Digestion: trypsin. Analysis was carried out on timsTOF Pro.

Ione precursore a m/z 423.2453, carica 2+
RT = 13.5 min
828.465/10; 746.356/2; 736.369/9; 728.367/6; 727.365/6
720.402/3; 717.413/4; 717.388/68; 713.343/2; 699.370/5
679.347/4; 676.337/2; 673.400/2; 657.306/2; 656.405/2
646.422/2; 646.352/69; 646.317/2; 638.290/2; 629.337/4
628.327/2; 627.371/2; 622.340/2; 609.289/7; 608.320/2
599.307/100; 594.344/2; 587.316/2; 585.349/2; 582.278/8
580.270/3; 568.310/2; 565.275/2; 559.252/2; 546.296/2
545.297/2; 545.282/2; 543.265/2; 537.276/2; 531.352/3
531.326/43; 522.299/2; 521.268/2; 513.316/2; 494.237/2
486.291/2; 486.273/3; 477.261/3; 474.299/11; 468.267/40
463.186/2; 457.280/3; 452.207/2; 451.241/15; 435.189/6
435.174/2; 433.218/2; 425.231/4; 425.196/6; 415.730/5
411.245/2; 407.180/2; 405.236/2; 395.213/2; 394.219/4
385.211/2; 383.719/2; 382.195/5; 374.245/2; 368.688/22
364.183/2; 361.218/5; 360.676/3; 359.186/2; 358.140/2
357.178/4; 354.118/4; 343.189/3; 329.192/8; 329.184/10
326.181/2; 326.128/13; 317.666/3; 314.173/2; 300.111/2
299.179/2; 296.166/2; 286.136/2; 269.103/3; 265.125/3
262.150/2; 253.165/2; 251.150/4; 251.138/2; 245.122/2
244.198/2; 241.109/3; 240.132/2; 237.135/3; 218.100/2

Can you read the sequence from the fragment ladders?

The precursor, m/z 423.2453 with charge state 2+, has neutral mass 844.476 Da.

Series: y; read from: C-terminus; start: water plus a proton (19.018):
y2 262.150: +243.132 = a gap, perhaps D + K, or R + S
y3 361.218: +99.068 = V
y4 474.299: +113.081 = L/I
y5 531.326: +57.027 = G
y6 646.352: +115.026 = D
y7 717.388: +71.036 = A
What is left from the last y ion to MH+: 128.10 = K

Partial sequence: KADGLV<243.132>. Any L could be I.

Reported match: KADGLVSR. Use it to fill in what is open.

SR accounts for the 243.132 gap (calc. 243.133).
The peptide's calculated mass is 844.477 Da.

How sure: confident
Peak assignments: y2-NH3 (245.122), y2 (262.150), ADGL internal (357.178), y3 (361.218), y4-NH3 (457.280), y4 (474.299), y5-H2O (513.316), y5 (531.326), y6 (646.352), y7-H2O (699.370), y7 (717.388)